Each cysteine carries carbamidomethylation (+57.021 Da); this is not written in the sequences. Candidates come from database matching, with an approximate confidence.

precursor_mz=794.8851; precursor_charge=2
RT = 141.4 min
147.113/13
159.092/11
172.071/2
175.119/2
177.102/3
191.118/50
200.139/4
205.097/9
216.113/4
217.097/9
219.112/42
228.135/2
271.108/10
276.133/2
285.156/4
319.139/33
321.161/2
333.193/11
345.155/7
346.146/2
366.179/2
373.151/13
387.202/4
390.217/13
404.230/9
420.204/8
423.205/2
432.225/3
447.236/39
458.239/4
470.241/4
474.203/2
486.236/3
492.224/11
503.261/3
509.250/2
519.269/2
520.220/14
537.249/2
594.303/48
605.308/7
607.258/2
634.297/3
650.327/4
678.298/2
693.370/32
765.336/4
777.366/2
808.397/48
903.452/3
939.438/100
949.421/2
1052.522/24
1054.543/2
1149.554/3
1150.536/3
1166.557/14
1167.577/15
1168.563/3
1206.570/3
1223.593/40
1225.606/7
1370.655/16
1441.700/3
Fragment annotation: 147.113: y1, 159.092: imm(W), 172.071: GN internal, 177.102: FG-28 internal, 191.118: a2, 200.139: NI-28 internal, 205.097: FG internal, 219.112: b2, 228.135: NI internal, 276.133: AFG internal, 285.156: GNI internal, 319.139: FGN internal, 333.193: y2, 346.146: MDV internal, 366.179: b3, 390.217: y3, 423.205: b4, 432.225: FGNI internal, 447.236: y4, 474.203: NIMD internal, 509.250: a5, 520.220: b5-17, 537.249: b5, 594.303: y5, 650.327: b6, 693.370: y6, 808.397: y7, 939.438: y8, 1052.522: y9, 1149.554: y10-17, 1166.557: y10, 1206.570: y11-17, 1223.593: y11, 1370.655: y12, 1441.700: y13
Likeliest peptide: FAFGNIMDVFGGWK (confident)
Monoisotopic mass: 1587.7544 Da
Error: +0.8 ppm
Backbone bonds with an ion: 13 of 13
From protein: Ion channel protein Tsx (B9G79_03140, A0A1Z3N585)
Position in protein: 151-164
Measured neutral mass: 1587.756 Da
Order not fixed by the main ion series: none

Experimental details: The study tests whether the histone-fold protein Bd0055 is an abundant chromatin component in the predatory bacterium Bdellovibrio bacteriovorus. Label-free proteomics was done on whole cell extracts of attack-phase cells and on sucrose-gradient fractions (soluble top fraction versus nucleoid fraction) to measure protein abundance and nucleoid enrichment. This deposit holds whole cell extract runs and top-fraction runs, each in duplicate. Recorded for this sample: organism: Bdellovibrio bacteriovorus; material: cells; extract: whole cell extract; method: Q Exactive, HCD, 120 min gradient. The protease used was trypsin. Fragmentation was carried out by HCD.